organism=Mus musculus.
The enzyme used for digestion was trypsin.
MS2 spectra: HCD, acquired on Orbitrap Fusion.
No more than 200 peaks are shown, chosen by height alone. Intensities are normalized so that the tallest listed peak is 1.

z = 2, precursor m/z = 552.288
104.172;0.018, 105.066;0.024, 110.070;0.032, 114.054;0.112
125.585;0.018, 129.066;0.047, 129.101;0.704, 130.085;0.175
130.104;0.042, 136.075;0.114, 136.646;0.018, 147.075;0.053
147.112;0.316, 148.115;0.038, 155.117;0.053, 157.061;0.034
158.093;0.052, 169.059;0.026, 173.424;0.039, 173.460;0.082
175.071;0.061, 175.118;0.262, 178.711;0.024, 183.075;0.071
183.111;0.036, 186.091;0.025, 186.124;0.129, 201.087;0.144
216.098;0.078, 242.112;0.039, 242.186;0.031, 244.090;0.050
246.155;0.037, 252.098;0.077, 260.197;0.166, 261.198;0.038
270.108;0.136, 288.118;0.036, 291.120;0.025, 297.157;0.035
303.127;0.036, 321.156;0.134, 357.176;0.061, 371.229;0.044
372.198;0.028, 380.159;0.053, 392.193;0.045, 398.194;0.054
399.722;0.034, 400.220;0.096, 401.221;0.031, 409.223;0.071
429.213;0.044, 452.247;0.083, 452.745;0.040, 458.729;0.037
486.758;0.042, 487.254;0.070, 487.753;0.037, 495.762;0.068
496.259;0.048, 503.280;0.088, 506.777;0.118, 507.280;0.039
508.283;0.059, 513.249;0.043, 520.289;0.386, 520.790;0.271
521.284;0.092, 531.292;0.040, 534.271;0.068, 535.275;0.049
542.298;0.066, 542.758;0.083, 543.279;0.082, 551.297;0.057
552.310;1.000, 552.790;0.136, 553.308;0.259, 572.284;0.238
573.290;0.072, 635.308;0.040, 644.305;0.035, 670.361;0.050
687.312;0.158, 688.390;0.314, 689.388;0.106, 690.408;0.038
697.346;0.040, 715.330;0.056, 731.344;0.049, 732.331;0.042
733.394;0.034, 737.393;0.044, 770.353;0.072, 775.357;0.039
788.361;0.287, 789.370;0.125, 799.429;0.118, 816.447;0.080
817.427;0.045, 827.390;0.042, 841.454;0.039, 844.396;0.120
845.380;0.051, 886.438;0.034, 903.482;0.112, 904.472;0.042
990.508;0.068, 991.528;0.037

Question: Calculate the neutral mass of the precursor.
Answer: Computed: 1102.561 Da. Method: (m/z − 1.00728) × 2.

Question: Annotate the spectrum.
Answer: 147.112 -> y1; 260.197 -> y2; 503.280 -> y4; 688.390 -> y6; 816.447 -> y7; 903.482 -> y8; 452.247 -> y8++; 990.508 -> y9; 495.762 -> y9++; 114.054 -> b1; 201.087 -> b2; 288.118 -> b3; 715.330 -> b7; 129.101 -> y1-H2O; 130.085 -> y1-NH3; 242.186 -> y2-H2O; 371.229 -> y3-H2O; 799.429 -> y7-NH3; 399.722 -> y7-H2O++; 400.220 -> y7-NH3++; 486.758 -> y9-H2O++; 487.254 -> y9-NH3++; 183.075 -> b2-H2O; 270.108 -> b3-H2O; 543.279 -> p-H2O++; 303.127 -> internal SSQ; 357.176 -> internal NEL; 130.104 -> y1-H2O iso1; 148.115 -> y1 iso1; 261.198 -> y2 iso1; 452.745 -> y8++ iso1; 487.753 -> y9-NH3++ iso1; 496.259 -> y9++ iso1; 689.388 -> y6 iso1

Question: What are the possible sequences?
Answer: [+42.0106]-ASSQGKNELK 99%

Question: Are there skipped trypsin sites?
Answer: 1 (after K6).